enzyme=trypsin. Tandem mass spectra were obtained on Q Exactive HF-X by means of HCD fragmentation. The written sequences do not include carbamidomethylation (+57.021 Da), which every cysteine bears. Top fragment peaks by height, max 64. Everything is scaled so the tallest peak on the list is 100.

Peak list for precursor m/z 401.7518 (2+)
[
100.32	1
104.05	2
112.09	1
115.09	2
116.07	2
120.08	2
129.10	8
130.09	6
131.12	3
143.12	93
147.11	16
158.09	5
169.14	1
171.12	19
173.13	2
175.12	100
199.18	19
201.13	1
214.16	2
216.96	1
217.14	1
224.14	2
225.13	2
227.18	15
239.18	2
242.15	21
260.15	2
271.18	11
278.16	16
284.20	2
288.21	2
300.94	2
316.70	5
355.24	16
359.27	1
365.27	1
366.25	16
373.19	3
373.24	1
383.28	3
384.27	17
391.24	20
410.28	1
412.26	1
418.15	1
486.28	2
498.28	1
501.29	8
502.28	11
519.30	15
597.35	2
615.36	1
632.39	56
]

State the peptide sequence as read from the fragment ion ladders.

The uncharged mass of the precursor at m/z 401.7518 (2+) is 801.489 Da.

y series, C-terminal residue first, counted from water plus a proton (19.018):
y1 147.11: +128.09 = K
y2 278.16: +131.05 = M
y3 391.24: +113.08 = L/I
y4 519.30: +128.06 = Q
y5 632.39: +113.09 = L/I
MH+ - last y ion: 170.11 = maybe A + V, or G + L/I; order not shown

The b ladder begins at 1.007 (a proton) and is read from the N-terminus:
b2 171.12: +170.11 = maybe A + V, or G + L/I; order not shown
b3 284.20: +113.08 = L/I
b4 412.26: +128.06 = Q
Interval from the last b ion to the full peptide (MH+ less H2O): 372.23 = residues not identified by this step

Putting the steps together: [170.11]LQLMK. This is not a full sequence. Mass does not tell L from I, so L stands for either.

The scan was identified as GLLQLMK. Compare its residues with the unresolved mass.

170.11 = GL (calculated 170.106)
Whole peptide: calculated 801.478 Da, measured 801.489.

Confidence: high, 99%
Matched peaks:
  147.11 y1
  278.16 y2
  391.24 y3
  519.30 y4
  632.39 y5
  316.70 y5(2+)
  373.24 y6(2+)
  171.12 b2
  284.20 b3
  412.26 b4
  129.10 y1-18
  130.09 y1-17
  260.15 y2-18
  501.29 y4-18
  502.28 y4-17
  615.36 y5-17
  143.12 a2
  384.27 a4
  199.18 int. LL-28
  214.16 int. LQ-28
  227.18 int. LL
  242.15 int. LQ
  355.24 int. LLQ
  373.19 int. QLM
  486.28 int. LQLM
  104.05 imm M